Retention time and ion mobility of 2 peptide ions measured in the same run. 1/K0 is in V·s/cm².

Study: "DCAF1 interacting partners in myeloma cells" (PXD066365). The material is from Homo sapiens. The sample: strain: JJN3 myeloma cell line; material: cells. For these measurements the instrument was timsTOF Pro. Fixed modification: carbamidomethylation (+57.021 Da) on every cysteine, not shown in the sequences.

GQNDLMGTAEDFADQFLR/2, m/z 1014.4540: 112.4 min, 1/K0 1.165
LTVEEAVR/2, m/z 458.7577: 46.7 min, 1/K0 0.805